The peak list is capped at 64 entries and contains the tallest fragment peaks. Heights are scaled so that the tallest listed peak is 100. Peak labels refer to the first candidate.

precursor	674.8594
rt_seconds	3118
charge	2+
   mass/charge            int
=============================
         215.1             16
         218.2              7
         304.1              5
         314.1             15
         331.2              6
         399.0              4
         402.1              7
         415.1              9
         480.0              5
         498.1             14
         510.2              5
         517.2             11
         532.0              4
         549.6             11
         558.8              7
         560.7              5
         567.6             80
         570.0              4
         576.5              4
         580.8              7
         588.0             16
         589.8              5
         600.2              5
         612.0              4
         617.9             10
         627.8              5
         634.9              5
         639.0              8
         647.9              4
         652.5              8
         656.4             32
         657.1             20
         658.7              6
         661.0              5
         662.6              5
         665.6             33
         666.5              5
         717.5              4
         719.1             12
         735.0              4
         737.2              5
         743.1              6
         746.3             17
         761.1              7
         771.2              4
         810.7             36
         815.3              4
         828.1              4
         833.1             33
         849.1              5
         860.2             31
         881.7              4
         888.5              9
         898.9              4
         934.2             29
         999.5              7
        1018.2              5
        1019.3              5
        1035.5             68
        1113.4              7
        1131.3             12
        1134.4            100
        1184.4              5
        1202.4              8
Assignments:
y3: 331.2
y4: 402.1
y5: 517.2
y6: 588.0
y7: 719.1
y8: 833.1
y9: 934.2
y10: 1035.5
y11: 1134.4
y11²⁺: 567.6
b2: 215.1
b3: 314.1
b4: 415.1
b7: 761.1
b11: 1131.3
b12: 1202.4
y6-H2O: 570.0
b5-H2O: 498.1
b7-H2O: 743.1
b11-H2O: 1113.4
b12-H2O: 1184.4
p-H2O²⁺: 665.6
Top candidate: TIVTTNMADAIAK (99%)
Precursor error: -1.9 ppm | Share of listed intensity explained: 59%

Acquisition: The peptides come from proteins digested with trypsin. How were the spectra acquired? On Orbitrap Fusion Lumos, using CID. Fragment masses are of low resolution, good to about 0.5 m/z.